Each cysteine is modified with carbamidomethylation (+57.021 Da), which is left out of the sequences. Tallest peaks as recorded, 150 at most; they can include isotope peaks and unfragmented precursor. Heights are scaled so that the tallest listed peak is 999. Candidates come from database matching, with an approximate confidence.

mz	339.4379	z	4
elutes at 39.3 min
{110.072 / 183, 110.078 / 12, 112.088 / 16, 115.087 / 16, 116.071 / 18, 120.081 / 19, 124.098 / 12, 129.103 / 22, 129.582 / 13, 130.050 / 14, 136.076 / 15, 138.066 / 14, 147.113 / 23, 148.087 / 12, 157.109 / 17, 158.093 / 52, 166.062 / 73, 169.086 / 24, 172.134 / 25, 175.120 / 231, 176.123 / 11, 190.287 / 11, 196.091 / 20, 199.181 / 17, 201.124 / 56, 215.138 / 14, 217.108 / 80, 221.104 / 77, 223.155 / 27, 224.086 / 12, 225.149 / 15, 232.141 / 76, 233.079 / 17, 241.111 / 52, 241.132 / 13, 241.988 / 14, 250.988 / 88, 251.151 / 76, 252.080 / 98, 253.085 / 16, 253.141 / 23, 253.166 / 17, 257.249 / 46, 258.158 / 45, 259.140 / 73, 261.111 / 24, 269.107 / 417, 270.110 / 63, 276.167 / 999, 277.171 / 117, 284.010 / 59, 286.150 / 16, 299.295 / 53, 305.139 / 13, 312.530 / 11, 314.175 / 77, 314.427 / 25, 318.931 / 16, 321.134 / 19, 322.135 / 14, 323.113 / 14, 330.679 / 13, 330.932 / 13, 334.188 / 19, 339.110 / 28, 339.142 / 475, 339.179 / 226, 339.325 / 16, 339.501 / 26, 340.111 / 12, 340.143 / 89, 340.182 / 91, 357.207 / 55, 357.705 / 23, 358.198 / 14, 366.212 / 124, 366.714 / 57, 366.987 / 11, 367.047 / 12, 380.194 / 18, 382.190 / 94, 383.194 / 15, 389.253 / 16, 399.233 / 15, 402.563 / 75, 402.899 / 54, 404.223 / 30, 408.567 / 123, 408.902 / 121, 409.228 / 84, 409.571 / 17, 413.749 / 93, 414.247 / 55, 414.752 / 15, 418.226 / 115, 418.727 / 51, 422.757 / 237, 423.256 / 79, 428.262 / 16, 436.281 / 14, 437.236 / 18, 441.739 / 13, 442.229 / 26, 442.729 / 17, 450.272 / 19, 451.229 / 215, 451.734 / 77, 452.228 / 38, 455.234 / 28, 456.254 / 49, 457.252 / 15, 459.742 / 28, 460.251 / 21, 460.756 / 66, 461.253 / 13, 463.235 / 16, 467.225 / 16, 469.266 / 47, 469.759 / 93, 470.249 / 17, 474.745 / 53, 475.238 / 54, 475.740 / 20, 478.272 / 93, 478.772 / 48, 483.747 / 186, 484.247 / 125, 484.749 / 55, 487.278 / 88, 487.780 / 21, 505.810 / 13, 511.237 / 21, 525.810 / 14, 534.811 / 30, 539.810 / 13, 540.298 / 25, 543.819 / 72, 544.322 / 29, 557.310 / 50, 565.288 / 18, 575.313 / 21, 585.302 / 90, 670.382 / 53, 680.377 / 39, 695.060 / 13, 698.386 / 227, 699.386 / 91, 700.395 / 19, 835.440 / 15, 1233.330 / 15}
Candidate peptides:
#1 MHLELREGLTR: 99%
Mods: none
Monoisotopic mass: 1353.7187 Da
Mass error: +2.8 ppm
Bond coverage: 10 of 10
Protein: Triacylglycerol hydrolase DDHD2 (DDHD2, O94830)
Neutral mass: 1353.722 Da
Order not shown by the fragments: none
Peak identities: 276.167: y2, 269.107: b2, 422.757: y7 2+, 175.120: y1, 483.747: b8 2+, 110.072: imm(H), 484.247: b8 2+ iso1, 366.212: y6 2+, 408.567: y10 3+, 408.902: y10 3+ iso1, 277.171: y2 iso1, 382.190: b3, 478.272: y8-H2O 2+, 413.749: y7-H2O 2+, 487.278: y8 2+, 423.256: y7 2+ iso1, 251.151: internal HL, 259.140: y2-NH3, 543.819: y9 2+, 270.110: b2 iso1, 366.714: y6 2+ iso1, 357.207: y6-H2O 2+, 414.247: y7-H2O 2+ iso1, 484.749: b8 2+ iso2, 475.238: b8-NH3 2+, 474.745: b8-H2O 2+, 241.111: a2, 158.093: y1-NH3, 557.310: y5-H2O, 456.254: internal LREG, 478.772: y8-H2O 2+ iso1, 258.158: y2-H2O, 534.811: y9-H2O 2+, 544.322: y9 2+ iso1, 455.234: b7 2+, 223.155: internal HL-CO, 357.705: y6-H2O 2+ iso1, 511.237: b4, 575.313: y5, 487.780: y8 2+ iso1, 475.740: b8-NH3 2+ iso1, 380.194: internal HLE, 157.109: y1-H2O, 286.150: internal RE, 428.262: y4-H2O, 112.088: imm(R-NH3), 389.253: y3, 414.752: y7-H2O 2+ iso2, 383.194: b3 iso1, 215.138: internal LT, 129.582: y2-H2O 2+, 176.123: y1 iso1

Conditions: The sample was prepared from Homo sapiens. Digestion of the proteins employed trypsin. MS/MS fragmentation: HCD.